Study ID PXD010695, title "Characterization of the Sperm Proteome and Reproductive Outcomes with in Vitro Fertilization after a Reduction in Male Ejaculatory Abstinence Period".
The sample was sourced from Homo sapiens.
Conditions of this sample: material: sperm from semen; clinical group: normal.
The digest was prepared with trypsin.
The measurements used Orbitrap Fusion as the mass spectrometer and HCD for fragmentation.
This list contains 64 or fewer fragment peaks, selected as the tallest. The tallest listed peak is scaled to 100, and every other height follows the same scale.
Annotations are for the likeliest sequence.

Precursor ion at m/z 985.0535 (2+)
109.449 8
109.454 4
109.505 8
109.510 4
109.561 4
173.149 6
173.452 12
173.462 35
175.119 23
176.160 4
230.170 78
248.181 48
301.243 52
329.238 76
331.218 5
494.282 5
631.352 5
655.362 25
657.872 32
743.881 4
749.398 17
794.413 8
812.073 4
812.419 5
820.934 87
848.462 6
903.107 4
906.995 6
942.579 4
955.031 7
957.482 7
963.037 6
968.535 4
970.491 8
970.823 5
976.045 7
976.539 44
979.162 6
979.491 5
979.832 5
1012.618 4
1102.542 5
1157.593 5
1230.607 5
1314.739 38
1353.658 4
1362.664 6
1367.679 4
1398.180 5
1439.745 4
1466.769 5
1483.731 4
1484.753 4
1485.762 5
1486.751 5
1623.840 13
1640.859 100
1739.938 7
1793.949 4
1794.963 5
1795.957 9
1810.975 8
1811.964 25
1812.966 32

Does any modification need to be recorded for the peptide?
Yes, this peptide has a TMT 6/10/11-plex tag on the N-terminus and a TMT 6/10/11-plex tag on K5.

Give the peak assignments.
m/z 175.12: y1
m/z 631.35: y6
m/z 794.41: y7
m/z 957.48: y8
m/z 1314.74: y9
m/z 657.87: y9++
m/z 1640.86: y12
m/z 820.93: y12++
m/z 329.24: b1
m/z 655.36: b4
m/z 1012.62: b5
m/z 848.46: b11++
m/z 1623.84: y12-NH3
m/z 812.42: y12-NH3++
m/z 301.24: a1
m/z 976.05: precursor-H2O++
m/z 976.54: precursor-NH3++
m/z 230.17: tag ion

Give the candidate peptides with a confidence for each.
[TMT6plex]-VPNDK[TMT6plex]YYGAQTVR
How sure: very strong, 99%
Runners-up: none found

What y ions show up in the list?
y1, y6, y7, y8, y9 and y12.

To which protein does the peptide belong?
Fumarate hydratase, mitochondrial (FH, P07954), residues 62 to 74.